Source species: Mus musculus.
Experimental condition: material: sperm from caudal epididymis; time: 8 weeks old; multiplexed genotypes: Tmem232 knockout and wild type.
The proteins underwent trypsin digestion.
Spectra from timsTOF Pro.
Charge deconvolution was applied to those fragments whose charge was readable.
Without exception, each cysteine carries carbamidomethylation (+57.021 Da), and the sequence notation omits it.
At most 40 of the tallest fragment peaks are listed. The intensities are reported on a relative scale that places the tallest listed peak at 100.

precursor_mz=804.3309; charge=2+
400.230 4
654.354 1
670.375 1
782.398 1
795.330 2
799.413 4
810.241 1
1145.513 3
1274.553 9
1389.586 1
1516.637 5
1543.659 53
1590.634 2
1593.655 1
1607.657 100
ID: AM[Oxidation]DECADEGGRPQR
Conf.: 90%
Elemental formula: C60H98N22O26S2 | Precursor mass error: +0.5 ppm | Matched intensity: 66% | Bonds covered: 6 of 13 | Protein: Laminin subunit gamma-1 (Lamc1, P02468) | Protein positions: 34-47 | Taxon: Mus musculus | Neutral mass: 1606.647 Da | Residues the ladder does not order: A1-M2, C5-D7, G9-R11, P12-R14
Fragment assignments:
400.230 4 y3+
654.354 1 ?
670.375 1 y6+
782.398 1 y7-NH3+
795.330 2 p-H2O++
799.413 4 y7+
810.241 1 ?
1145.513 3 y10+
1274.553 9 y11+
1389.586 1 y12+
1516.637 5 ?
1543.659 53 ?
1590.634 2 ?
1593.655 1 ?
1607.657 100 p+